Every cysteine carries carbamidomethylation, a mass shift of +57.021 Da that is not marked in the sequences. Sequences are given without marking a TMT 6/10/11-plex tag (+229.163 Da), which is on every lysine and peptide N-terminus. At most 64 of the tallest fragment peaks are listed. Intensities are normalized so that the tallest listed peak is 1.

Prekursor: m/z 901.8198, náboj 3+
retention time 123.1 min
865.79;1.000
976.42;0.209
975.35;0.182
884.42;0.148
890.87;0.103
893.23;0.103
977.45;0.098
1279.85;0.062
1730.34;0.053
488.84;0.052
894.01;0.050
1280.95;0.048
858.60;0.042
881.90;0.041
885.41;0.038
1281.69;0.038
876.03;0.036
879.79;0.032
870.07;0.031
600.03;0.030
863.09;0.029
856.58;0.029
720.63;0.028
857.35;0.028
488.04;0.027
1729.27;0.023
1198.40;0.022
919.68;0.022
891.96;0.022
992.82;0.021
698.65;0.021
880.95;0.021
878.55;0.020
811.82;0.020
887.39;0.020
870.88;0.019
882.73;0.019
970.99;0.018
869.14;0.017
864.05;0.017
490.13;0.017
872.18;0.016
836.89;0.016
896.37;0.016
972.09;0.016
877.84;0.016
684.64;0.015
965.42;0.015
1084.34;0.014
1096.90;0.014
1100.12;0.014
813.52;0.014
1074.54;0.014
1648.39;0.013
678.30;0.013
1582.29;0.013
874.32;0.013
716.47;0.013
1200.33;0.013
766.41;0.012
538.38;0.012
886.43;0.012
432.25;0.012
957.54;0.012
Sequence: TTPGAQVSNLGMENVPLSSTNK [90%]
Molecular formula: C109[13C]8H197N29[15N]2O39S; Precursor mass error: +2.3 ppm; Explained intensity: 12%; Bond coverage: 3 of 21; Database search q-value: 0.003; Neutral mass: 2702.438 Da
Assigned peaks:
m/z 878.55: y6
m/z 884.42: b7
m/z 885.41: b7 M+1
m/z 975.35: y7

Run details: Species listed for the study: Homo sapiens and Mus musculus. Digestion: trypsin. Frag. method: CID. Fragment masses are of low resolution, good to about 0.5 m/z.